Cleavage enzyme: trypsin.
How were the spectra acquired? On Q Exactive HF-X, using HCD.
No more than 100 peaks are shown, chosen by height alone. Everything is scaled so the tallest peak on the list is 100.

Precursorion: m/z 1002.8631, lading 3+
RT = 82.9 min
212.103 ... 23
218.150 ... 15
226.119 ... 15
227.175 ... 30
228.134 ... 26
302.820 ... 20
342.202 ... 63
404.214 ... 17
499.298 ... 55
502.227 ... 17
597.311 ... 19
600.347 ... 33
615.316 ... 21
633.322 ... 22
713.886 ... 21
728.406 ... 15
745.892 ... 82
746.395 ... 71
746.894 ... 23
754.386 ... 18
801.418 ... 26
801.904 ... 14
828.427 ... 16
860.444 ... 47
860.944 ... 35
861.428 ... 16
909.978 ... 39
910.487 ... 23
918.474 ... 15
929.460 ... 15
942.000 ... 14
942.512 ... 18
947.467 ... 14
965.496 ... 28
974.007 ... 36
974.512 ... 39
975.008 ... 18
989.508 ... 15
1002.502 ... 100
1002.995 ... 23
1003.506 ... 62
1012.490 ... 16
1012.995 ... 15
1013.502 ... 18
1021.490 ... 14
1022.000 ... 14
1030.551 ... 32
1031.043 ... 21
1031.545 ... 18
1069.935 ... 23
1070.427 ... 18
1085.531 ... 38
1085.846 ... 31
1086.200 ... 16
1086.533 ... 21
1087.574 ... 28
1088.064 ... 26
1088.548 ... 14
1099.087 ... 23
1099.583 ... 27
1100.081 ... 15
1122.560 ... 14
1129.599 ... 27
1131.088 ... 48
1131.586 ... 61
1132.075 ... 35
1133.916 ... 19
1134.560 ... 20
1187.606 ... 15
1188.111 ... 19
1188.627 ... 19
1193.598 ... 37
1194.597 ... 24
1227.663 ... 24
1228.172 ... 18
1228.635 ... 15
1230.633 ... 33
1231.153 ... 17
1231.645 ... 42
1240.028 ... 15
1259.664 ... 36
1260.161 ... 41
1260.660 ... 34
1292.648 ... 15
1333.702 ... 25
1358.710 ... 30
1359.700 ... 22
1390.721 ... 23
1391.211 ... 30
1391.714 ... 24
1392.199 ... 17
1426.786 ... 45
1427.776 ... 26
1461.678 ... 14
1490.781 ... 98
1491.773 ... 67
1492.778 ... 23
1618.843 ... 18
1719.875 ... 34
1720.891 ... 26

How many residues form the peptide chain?
28 residues long.

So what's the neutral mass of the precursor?
It comes to 3005.567 Da, via (m/z − 1.00728) × 3.

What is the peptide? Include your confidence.
LLDFGSLSNLQVTQPTVGM[+15.9949]NFKTPRGAV (0.99)

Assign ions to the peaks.
226.119 -> int QP, 227.175 -> b_2, 228.134 -> y_3-H2O, 342.202 -> b_3, 499.298 -> y_5, 597.311 -> y_11++, 600.347 -> y_6, 615.316 -> b_6-H2O, 633.322 -> b_6, 728.406 -> b_7-H2O, 745.892 -> y_14++, 746.395 -> y_14++ M+1, 746.894 -> y_14++ M+2, 801.418 -> y_15-NH3++, 860.444 -> y_16++, 860.944 -> y_16++ M+1, 909.978 -> y_17++, 910.487 -> y_17++ M+1, 929.460 -> b_9-H2O, 947.467 -> b_9, 965.496 -> y_18-NH3++, 974.007 -> y_18++, 974.512 -> y_18++ M+1, 975.008 -> y_18++ M+2, 1030.551 -> y_19++, 1087.574 -> y_20++, 1099.087 -> y_21-CH4SO++, 1099.583 -> y_21-CH4SO++ M+1, 1100.081 -> y_21-CH4SO++ M+2, 1122.560 -> y_21-NH3++, 1131.088 -> y_21++, 1131.586 -> y_21++ M+1, 1193.598 -> y_11, 1194.597 -> y_11 M+1, 1227.663 -> y_24-CH4SO++, 1228.172 -> y_24-CH4SO++ M+1, 1231.153 -> y_23++, 1231.645 -> y_23++ M+1, 1259.664 -> y_24++, 1260.161 -> y_24++ M+1, 1260.660 -> y_24++ M+2, 1358.710 -> y_26-CH4SO++, 1390.721 -> y_26++, 1391.211 -> y_26++ M+1, 1391.714 -> y_26++ M+2, 1426.786 -> y_14-CH4SO, 1490.781 -> y_14, 1491.773 -> y_14 M+1, 1492.778 -> y_14 M+2, 1618.843 -> y_15, 1719.875 -> y_16, 1720.891 -> y_16 M+1

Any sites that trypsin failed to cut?
The missed-cleavage count is 2, with no cut after K22 and R25.

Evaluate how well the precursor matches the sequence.
With a calculated m/z of 1002.8621, the error comes to +1.0 ppm.